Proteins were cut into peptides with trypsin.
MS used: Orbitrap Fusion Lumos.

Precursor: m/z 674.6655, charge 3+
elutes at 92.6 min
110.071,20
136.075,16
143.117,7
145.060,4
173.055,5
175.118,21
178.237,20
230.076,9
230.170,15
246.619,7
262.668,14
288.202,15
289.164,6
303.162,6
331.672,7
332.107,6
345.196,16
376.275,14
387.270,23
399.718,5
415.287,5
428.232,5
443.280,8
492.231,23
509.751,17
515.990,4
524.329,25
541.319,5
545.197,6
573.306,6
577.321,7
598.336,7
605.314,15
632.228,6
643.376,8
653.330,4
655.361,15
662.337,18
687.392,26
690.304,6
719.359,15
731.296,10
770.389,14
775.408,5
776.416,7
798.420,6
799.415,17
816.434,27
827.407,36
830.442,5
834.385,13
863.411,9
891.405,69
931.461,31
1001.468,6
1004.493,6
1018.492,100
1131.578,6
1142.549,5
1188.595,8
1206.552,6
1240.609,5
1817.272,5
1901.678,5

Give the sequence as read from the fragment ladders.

Precursor m/z 674.6655, charge 3+, neutral mass 2020.975 Da.

We read the y series from the C-terminus, starting from water plus a proton (19.018):
y1 175.118: +156.100 = R
y2 288.202: +113.084 = L/I
y3 387.270: +99.068 = V
y4 524.329: +137.059 = H
y5 687.392: +163.063 = Y
y6 816.434: +129.042 = E
y7 931.461: +115.027 = D
y8 1018.492: +87.031 = S
y9 1131.578: +113.086 = L/I
y10 1188.595: +57.017 = G
What is left from the last y ion to MH+: 833.39 = residues not identified by this step

Reading from the N-terminal end, the b series starts at a proton (1.007):
b1 345.196: +344.189 = D with the terminal +229.16
b2 492.231: +147.035 = M(+15.99)
b3 605.314: +113.083 = L/I
b4 662.337: +57.023 = G
b5 719.359: +57.022 = G
b6 834.385: +115.026 = a gap consistent with D
b7 891.405: +57.020 = G
b8 1004.493: +113.088 = L/I
b10 1206.552: +202.059 = a gap that may be A + M, or D + S (this step gives no order)

Result: [TMT6plex]-DM[Oxidation]LGG<gap 115.026>GLSDEYHVLR, incomplete where a mass is shown. Any L could be I.

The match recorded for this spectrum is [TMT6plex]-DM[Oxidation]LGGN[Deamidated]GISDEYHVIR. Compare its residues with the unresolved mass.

N[Deamidated] accounts for the 115.026 gap (calc. 115.027).
Whole peptide: calculated 2020.973 Da, measured 2020.975.

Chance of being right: 99%
Peak labels: y1 175.118 | y2 288.202 | y3 387.270 | y4 524.329 | y4 2+ 262.668 | y5 687.392 | y6 816.434 | y7 931.461 | y8 1018.492 | y8 2+ 509.751 | y9 1131.578 | y10 1188.595 | b1 345.196 | b2 492.231 | b3 605.314 | b4 662.337 | b5 719.359 | b6 834.385 | b7 891.405 | b8 1004.493 | b10 1206.552 | y6-H2O 798.420 | y6-NH3 799.415 | y6-H2O 2+ 399.718 | y8-NH3 1001.468 | b2-CH4SO 428.232 | b3-CH4SO 541.319 | b4-CH4SO 598.336 | b5-CH4SO 655.361 | b6-CH4SO 770.389 | b7-CH4SO 827.407 | b10-CH4SO 1142.549 | a3 577.321 | a7 863.411 | prec-CH4SO 3+ 653.330 | int. GN[Deamidated]-CO 145.060 | int. GN[Deamidated] 173.055 | int. GGN[Deamidated] 230.076 | int. SDE 332.107 | int. DEYH 545.197 | immonium H 110.071 | immonium Y 136.075 | cleaved tag 230.170